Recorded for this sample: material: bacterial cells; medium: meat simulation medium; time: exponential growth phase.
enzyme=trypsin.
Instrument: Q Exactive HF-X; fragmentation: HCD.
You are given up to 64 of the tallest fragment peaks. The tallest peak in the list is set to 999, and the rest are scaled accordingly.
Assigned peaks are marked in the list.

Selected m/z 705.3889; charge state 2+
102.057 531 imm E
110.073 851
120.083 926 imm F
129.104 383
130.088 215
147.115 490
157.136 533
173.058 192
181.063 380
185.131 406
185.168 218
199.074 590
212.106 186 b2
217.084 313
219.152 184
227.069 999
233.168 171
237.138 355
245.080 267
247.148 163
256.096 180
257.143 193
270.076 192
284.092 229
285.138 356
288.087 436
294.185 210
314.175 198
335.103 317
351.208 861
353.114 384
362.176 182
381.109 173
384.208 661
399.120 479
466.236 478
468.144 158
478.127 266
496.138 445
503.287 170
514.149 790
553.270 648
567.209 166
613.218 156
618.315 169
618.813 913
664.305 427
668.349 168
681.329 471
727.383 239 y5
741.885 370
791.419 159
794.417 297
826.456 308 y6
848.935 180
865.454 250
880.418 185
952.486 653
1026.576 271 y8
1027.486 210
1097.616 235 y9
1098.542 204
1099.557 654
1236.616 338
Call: NPTASIVFLYER 90%
Monoisotopic mass: 1408.7351 Da | Matched intensity: 12% | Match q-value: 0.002
Probably co-isolated: EDGDDVFVHFSAIQSDGFK [z=3] - 147.115 y1, 245.080 b2, 294.185 y2, 351.208 y3, 466.236 y4, 553.270 y5, 681.329 y6, 794.417 y7, 865.454 y8, 952.486 y9, 1099.557 y10, 1236.616 y11